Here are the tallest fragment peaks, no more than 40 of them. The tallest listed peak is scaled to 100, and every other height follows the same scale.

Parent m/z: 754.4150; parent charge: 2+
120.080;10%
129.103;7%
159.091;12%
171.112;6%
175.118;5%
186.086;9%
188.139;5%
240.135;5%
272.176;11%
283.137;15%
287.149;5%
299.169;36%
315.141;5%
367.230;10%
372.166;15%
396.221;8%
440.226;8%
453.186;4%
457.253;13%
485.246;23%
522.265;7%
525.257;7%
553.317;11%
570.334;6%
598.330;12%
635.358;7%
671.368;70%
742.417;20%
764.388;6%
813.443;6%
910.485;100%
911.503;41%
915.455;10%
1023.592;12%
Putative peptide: LGQWLPAAPGQLEK
Match confidence: confident, 99%
Mods: none; Formula: C70H110N18O19; Calculated monoisotopic mass: 1506.8195 Da; Precursor mass error: -2.7 ppm; Share of listed intensity explained: 74%; Bonds covered: 7 of 13; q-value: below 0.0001; Observed mass: 1506.815 Da
Ions assigned: 910.485 -> y9, 671.368 -> y6, 299.169 -> b3, 485.246 -> b4, 742.417 -> y7, 283.137 -> internal PGQ, 372.166 -> internal GQW, 457.253 -> a4, 159.091 -> W immonium, 1023.592 -> y10, 598.330 -> b5, 186.086 -> internal GQ, 396.221 -> internal PGQL, 129.103 -> y1-H2O, 522.265 -> internal PAAPGQ, 570.334 -> a5, 813.443 -> y8, 171.112 -> b2, 315.141 -> internal QW, 287.149 -> internal QW-CO

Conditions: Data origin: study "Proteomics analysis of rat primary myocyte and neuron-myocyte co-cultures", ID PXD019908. The analysed material came from Rattus norvegicus. Digestion was done with trypsin. The experiment used Q Exactive as its mass spectrometer.